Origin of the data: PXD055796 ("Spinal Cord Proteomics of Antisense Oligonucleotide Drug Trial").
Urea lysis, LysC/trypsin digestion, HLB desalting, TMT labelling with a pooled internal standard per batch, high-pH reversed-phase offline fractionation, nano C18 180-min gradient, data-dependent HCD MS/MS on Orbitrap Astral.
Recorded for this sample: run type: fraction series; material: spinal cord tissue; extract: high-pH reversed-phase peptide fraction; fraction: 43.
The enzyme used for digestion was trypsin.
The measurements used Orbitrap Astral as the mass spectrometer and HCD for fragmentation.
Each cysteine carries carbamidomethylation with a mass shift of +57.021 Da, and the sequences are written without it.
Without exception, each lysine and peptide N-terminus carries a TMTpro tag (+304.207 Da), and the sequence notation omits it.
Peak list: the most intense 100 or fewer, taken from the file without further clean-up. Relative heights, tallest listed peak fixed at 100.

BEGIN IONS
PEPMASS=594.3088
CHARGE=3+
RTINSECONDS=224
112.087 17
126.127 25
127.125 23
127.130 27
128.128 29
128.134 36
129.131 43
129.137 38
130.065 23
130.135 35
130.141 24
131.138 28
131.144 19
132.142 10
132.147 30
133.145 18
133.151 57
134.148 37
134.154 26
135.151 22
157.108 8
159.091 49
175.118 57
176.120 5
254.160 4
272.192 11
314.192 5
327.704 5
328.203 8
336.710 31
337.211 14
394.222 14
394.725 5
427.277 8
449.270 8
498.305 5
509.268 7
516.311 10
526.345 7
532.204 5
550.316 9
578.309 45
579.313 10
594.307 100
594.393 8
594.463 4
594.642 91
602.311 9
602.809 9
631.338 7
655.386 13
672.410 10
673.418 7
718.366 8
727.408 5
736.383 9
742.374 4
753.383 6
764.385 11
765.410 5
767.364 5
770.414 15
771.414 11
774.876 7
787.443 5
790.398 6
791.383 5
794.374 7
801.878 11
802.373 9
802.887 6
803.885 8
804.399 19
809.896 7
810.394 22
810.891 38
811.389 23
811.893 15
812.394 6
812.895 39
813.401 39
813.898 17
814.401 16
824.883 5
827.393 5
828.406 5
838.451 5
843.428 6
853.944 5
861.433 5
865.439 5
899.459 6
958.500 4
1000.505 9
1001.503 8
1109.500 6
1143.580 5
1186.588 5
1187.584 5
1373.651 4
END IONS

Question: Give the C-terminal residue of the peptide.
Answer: R (arginine).

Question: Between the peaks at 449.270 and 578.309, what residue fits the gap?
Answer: The interval measures 129.039 and matches glutamate (E), residue mass 129.043.

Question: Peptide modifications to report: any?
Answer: No reportable modification.

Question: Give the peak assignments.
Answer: 175.118 = y1+ +R; 272.192 = y4++ +VLR; 672.410 = y5+ +E; 336.710 = y5++; 787.443 = y6+ +D; 394.222 = y6++; 509.268 = y8++ +TE; 602.311 = y9++ +W; 449.270 = b2+ +SG; 578.309 = b3+ +E; 764.385 = b4+ +W; 865.439 = b5+ +T; 1109.500 = b7+ +ED; 157.108 = y1-H2O+; 314.192 = y2-NH3+; 427.277 = y3-NH3+; 526.345 = y4-NH3+; 655.386 = y5-NH3+; 327.704 = y5-H2O++; 328.203 = y5-NH3++; 770.414 = y6-NH3+; 899.459 = y7-NH3+; 1000.505 = y8-NH3+; 1186.588 = y9-NH3+; 550.316 = a3+; 594.307 = prec+++; 498.305 = internal EVLR; 532.204 = internal WTED; 112.087 = immonium R-NH3; 159.091 = immonium W; 126.127 = tag reporter; 127.125 = tag reporter; 127.130 = tag reporter; 128.128 = tag reporter; 128.134 = tag reporter; 129.131 = tag reporter; 129.137 = tag reporter; 130.135 = tag reporter; 130.141 = tag reporter; 131.138 = tag reporter; 131.144 = tag reporter; 132.142 = tag reporter; 132.147 = tag reporter; 133.145 = tag reporter; 133.151 = tag reporter; 134.148 = tag reporter; 134.154 = tag reporter; 135.151 = tag reporter; 176.120 = y1+ isotope; 337.211 = y5++ isotope; 394.725 = y6++ isotope; 579.313 = b3+ isotope; 594.642 = prec+++ isotope; 602.809 = y9++ isotope; 673.418 = y5+ isotope; 771.414 = y6-NH3+ isotope; 1001.503 = y8-NH3+ isotope; 1187.584 = y9-NH3+ isotope

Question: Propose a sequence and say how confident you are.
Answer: SGEWTEDEVLRR
Certainty: 0.99
Alternative assignments: n/a

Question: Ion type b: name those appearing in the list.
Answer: b2, b3, b4, b5 and b7.

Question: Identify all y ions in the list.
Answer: y1, y4, y5, y6, y8 and y9.